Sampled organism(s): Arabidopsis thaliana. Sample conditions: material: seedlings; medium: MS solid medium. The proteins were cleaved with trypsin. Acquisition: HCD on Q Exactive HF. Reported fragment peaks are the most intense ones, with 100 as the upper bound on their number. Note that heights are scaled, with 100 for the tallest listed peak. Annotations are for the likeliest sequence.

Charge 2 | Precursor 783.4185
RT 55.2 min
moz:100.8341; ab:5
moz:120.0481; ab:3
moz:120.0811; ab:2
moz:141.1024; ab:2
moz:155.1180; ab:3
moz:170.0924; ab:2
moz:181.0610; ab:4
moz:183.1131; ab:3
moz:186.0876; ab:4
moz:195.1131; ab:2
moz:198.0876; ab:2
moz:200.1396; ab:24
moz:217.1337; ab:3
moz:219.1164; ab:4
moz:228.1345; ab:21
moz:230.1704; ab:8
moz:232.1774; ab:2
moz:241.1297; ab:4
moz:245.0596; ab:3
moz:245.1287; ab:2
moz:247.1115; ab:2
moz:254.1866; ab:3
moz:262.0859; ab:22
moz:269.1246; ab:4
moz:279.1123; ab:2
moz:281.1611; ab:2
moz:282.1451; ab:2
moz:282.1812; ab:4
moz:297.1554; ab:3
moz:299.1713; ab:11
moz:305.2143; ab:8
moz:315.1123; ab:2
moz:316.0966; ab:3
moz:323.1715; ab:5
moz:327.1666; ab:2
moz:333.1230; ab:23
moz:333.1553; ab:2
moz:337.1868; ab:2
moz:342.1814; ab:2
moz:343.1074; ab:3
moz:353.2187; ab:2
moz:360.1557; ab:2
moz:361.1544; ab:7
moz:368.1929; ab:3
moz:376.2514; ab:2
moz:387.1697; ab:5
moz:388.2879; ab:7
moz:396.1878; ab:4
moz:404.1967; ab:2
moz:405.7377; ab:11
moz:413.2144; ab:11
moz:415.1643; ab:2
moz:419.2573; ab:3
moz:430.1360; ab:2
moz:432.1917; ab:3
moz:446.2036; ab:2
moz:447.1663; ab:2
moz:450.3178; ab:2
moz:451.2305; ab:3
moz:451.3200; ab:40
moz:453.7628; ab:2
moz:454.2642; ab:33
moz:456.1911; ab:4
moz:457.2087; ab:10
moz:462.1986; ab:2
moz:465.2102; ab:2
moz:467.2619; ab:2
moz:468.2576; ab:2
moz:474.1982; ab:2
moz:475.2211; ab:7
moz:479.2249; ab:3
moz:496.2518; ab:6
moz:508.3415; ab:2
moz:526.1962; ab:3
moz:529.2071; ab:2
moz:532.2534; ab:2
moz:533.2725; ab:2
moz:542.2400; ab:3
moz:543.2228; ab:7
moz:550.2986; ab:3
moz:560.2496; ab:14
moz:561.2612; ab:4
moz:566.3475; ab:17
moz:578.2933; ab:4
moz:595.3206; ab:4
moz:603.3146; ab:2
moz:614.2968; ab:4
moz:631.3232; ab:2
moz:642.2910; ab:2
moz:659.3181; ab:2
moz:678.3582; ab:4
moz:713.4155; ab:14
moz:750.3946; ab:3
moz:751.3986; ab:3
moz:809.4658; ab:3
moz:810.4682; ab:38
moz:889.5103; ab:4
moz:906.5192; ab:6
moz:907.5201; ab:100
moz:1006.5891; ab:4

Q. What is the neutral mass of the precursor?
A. 1564.822 Da. Working: subtract the proton mass 1.00728 from the m/z, then multiply by 2.

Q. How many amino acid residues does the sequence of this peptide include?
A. 11 residues long.

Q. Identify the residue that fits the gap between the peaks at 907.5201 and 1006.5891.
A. Taking the difference yields 99.0690, in agreement with valine (V), residue mass 99.0684.

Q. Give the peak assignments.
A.
451.3200  y1 +K(+304.21)
566.3475  y2 +D
713.4155  y3 +F
810.4682  y4 +P
907.5201  y5 +P
454.2642  y5++
1006.5891  y6 +V
228.1345  b2 +NI
299.1713  b3 +A
413.2144  b4 +N
560.2496  b5 +M(+15.99)
659.3181  b6 +V
889.5103  y5-H2O
281.1611  b3-H2O
282.1451  b3-NH3
396.1878  b4-NH3
496.2518  b5-CH4SO
542.2400  b5-H2O
543.2228  b5-NH3
595.3206  b6-CH4SO
642.2910  b6-NH3
200.1396  a2
532.2534  a5
631.3232  a6
186.0876  int AN
195.1131  int PP
217.1337  int PF-CO
219.1164  int M(+15.99)V-CO
245.1287  int PF
247.1115  int M(+15.99)V
262.0859  int NM(+15.99)
333.1230  int ANM(+15.99)
342.1814  int PPF
360.1557  int PFD
361.1544  int NM(+15.99)V
432.1917  int ANM(+15.99)V
446.2036  int IANM(+15.99)
457.2087  int PPFD
120.0811  Imm-F
305.2143  whole tag

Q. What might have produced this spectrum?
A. NIANM(+15.99)VPPFDK(+304.21), secure